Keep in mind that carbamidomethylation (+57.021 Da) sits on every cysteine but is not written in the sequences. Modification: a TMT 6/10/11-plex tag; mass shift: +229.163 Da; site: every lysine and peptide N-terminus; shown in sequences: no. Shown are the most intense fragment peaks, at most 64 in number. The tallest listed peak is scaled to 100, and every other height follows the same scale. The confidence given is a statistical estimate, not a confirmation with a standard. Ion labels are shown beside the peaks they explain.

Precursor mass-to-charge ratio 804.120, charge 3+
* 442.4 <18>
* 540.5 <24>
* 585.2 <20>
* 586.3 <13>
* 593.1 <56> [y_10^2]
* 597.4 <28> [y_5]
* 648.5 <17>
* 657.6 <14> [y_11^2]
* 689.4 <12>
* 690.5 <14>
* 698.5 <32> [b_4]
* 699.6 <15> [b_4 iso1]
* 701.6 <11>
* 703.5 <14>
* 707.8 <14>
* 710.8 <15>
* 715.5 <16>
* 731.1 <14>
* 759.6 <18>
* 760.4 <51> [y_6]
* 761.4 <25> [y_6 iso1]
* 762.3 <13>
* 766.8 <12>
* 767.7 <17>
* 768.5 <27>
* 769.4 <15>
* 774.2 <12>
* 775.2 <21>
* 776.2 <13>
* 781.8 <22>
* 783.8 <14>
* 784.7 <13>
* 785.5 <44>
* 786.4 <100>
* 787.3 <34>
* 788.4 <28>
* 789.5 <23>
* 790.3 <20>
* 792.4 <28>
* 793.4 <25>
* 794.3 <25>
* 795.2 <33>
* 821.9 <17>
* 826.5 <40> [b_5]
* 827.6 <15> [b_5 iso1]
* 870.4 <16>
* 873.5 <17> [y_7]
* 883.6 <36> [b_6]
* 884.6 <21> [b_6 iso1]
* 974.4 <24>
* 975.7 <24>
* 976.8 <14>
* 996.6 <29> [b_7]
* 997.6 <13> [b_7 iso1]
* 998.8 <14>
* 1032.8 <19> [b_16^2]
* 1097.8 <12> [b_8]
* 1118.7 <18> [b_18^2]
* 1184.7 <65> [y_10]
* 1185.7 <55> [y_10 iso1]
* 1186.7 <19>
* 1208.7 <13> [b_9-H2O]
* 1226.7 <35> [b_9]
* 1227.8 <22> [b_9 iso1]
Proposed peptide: LEILQGLTEPITLYHLGDR, probability 0.99
Modifications: only the fixed ones
Monoisotopic mass: 2409.3471 Da
Intensity explained: 42%
Order not shown by the fragments: L1-L4, P10-T12, H15-L16, G17-D18

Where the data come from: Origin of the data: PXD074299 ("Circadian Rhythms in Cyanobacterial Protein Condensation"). Source species: Synechococcus elongatus PCC 7942 = FACHB-805. Digestion protease: trypsin. The measurements used Orbitrap Fusion Lumos as the mass spectrometer and CID for fragmentation. The fragment scans are low resolution (about ±0.5 m/z).